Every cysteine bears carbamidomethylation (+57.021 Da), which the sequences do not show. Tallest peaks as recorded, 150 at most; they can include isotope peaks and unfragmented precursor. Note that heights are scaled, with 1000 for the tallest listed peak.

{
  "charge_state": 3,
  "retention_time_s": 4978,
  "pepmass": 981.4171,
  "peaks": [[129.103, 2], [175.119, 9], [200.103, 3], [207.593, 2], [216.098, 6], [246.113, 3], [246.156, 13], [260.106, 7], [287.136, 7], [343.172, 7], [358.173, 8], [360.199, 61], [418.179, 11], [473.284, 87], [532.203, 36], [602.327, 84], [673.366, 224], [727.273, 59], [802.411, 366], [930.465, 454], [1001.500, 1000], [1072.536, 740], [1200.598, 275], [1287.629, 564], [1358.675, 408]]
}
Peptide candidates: {"KQDDADQDM(+15.99)MMAGMASQAAQEAEINAR": "low", "KQDDADQDMM(+15.99)MAGMASQAAQEAEINAR": "very low", "KQDDADQDMMM(+15.99)AGMASQAAQEAEINAR": "very low"}
The site of the modification is ambiguous.
Organism: Homo sapiens
Observed mass: 2941.229 Da
Fragment matches under the best match: 175.119 -> y1; 200.103 -> internal QA; 216.098 -> internal SQ; 246.156 -> y2; 260.106 -> internal MAG; 287.136 -> internal ASQ; 343.172 -> y3-NH3; 358.173 -> internal ASQA; 360.199 -> y3; 418.179 -> internal MASQ; 473.284 -> y4; 532.203 -> b9^2; 602.327 -> y5; 673.366 -> y6; 727.273 -> b13^2; 802.411 -> y7; 930.465 -> y8; 1001.500 -> y9; 1072.536 -> y10; 1200.598 -> y11; 1287.629 -> y12; 1358.675 -> y13

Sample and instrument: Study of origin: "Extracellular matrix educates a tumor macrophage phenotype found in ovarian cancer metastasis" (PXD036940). Sample origin: Homo sapiens. Sample details: clinical group: ovarian cancer metastasis; extract: ECM enrichment, urea solubilization, trypsin digest. For digestion, trypsin was used. MS used: Q Exactive.